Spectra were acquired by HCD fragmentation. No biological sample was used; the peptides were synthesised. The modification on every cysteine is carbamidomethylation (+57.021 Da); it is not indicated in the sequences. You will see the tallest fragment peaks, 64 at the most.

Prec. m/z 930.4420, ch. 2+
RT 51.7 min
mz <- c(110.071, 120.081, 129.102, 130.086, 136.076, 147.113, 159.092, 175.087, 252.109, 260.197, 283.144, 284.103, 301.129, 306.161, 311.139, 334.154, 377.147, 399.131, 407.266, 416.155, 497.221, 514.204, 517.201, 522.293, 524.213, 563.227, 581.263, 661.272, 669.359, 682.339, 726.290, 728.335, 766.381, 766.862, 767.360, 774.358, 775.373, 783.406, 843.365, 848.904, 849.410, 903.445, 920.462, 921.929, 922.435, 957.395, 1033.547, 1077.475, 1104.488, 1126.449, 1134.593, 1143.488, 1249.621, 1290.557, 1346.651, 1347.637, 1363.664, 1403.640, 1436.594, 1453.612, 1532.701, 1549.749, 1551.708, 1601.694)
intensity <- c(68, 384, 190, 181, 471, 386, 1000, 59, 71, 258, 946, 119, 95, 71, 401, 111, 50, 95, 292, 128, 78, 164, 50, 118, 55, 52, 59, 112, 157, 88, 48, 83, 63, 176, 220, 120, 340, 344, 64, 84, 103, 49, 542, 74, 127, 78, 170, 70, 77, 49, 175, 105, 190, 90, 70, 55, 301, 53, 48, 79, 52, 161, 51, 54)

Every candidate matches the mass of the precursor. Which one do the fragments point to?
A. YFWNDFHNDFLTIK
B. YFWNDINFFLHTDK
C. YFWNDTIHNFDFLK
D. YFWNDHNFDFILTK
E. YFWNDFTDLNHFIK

C
b and y ions that find a matching peak: 12 for A, 11 for B, 20 for C, 11 for D and 14 for E.

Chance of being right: 99%
Explained peaks:
147.113 y1 +K
260.197 y2 +L
407.266 y3 +F
522.293 y4 +D
669.359 y5 +F
783.406 y6 +N
920.462 y7 +H
1033.547 y8 +I
1134.593 y9 +T
1249.621 y10 +D
1363.664 y11 +N
682.339 y11(2+)
1549.749 y12 +W
775.373 y12(2+)
848.904 y13(2+) +F
311.139 b2 +YF
497.221 b3 +W
726.290 b5 +ND
1077.475 b8 +TIH
1453.612 b11 +NFD
129.102 y1-H2O
130.086 y1-NH3
766.381 y6-NH3
903.445 y7-NH3
1346.651 y11-NH3
1532.701 y12-NH3
766.862 y12-NH3(2+)
1436.594 b11-NH3
283.144 a2
921.929 precursor-NH3(2+)
252.109 HN internal
301.129 WN internal
306.161 FW-CO internal
334.154 FW internal
377.147 NFD internal
416.155 WND internal
514.204 HNFD internal
517.201 WNDT internal
524.213 NFDF internal
563.227 FWND internal
110.071 imm. H
120.081 imm. F
136.076 imm. Y
159.092 imm. W
767.360 y12-NH3(2+) 13C
849.410 y13(2+) 13C
922.435 precursor-NH3(2+) 13C